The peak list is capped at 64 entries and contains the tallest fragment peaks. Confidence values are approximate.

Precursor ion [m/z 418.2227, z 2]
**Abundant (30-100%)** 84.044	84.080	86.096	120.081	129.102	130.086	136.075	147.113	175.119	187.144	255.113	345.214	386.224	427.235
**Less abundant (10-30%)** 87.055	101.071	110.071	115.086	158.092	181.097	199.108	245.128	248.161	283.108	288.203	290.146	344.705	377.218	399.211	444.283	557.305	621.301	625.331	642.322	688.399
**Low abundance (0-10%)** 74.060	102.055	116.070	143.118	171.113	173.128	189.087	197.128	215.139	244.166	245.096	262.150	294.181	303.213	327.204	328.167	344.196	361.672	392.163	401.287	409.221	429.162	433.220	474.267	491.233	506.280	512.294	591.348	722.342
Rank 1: M(ox)PFVPTK
How sure: 99%
Mods: oxidation on M1; Theoretical neutral mass: 834.4310 Da; Error: -0.1 ppm; Matched intensity: 49%; Bonds covered: 6 of 6; Observed mass: 834.431 Da; Residues the ladder does not order: none
Identified fragments: 147.113 y1; 248.161 y2; 345.214 y3; 444.283 y4; 591.348 y5; 688.399 y6; 344.705 y6++; 245.096 b2; 392.163 b3; 491.233 b4; 129.102 y1-H2O; 130.086 y1-NH3; 327.204 y3-H2O; 181.097 b2-CH4SO; 328.167 b3-CH4SO; 427.235 b4-CH4SO; 625.331 b6-CH4SO; 386.224 precursor-CH4SO++; 409.221 precursor-H2O++; 344.196 int PFV; 74.060 T immonium; 84.080 K-NH3 immonium; 120.081 F immonium

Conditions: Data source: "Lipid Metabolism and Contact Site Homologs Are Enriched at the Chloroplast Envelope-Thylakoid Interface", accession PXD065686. Origin (species): Lathyrus oleraceus. Protein cleavage by trypsin. The mass spectrometer used for acquisition was Orbitrap Eclipse.